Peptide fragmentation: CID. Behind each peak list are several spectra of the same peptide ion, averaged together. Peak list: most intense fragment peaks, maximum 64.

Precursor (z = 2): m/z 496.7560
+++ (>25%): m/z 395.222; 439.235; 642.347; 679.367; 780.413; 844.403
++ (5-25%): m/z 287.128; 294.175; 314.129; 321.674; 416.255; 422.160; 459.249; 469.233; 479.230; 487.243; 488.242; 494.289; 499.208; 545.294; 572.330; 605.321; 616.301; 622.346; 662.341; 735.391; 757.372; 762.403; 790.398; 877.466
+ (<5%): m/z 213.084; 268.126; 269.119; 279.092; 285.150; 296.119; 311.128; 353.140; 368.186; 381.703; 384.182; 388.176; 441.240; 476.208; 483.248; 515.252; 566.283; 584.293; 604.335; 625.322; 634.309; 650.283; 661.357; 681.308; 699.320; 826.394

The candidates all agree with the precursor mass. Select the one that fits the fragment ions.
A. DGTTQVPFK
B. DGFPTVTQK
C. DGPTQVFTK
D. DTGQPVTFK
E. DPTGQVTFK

E, i.e. DPTGQVTFK. Matching b and y ions: 4 for A, 2 for B, 6 for C, 7 for D and 12 for E.

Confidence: almost certain
Identified fragments:
213.084 b2
269.119 internal TGQ-H2O
285.150 internal GQV
287.128 internal TGQ
294.175 y2
296.119 b3-H2O
314.129 b3
353.140 b4-H2O
381.703 y7-H2O²⁺
384.182 internal PTGQ
395.222 y3
439.235 y8²⁺
483.248 internal PTGQV
494.289 y4
499.208 b5
584.293 internal PTGQVT
604.335 y5-H2O
605.321 y5-NH3
622.346 y5
661.357 y6-H2O
662.341 y6-NH3
679.367 y6
681.308 b7-H2O
699.320 b7
762.403 y7-H2O
780.413 y7
877.466 y8